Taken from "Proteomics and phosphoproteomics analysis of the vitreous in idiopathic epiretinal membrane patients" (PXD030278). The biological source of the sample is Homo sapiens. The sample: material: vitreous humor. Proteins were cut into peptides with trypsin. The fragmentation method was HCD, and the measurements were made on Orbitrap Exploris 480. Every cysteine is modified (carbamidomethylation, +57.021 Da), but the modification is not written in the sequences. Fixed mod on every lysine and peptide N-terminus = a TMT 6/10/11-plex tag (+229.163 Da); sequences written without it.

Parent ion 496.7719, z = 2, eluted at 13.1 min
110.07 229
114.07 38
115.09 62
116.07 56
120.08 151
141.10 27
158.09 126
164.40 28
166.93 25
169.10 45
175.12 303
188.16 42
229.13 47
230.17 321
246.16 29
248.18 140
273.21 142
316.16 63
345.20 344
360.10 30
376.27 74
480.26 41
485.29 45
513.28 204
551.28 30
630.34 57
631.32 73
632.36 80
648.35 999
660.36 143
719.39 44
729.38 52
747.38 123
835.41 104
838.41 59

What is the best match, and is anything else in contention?
DPAFSAR
Assignment confidence: 95%
Also possible: -

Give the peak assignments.
imm F: 120.08
internal PA-28: 141.10
y1-17: 158.09
internal PA: 169.10
y1: 175.12
y2-17: 229.13
tag ion: 230.17
y2: 246.16
y3-17: 316.16
b1: 345.20
y4: 480.26
a3: 485.29
b3: 513.28
y6-18: 630.34
y6-17: 631.32
a4: 632.36
y6: 648.35
b4: 660.36
a5: 719.39
b5-18: 729.38
b5: 747.38

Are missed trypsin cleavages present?
It has none.

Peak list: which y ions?
y1, y2, y4 and y6.

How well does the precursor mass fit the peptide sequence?
Since the calculated m/z is 496.7718, the error works out to +0.3 ppm.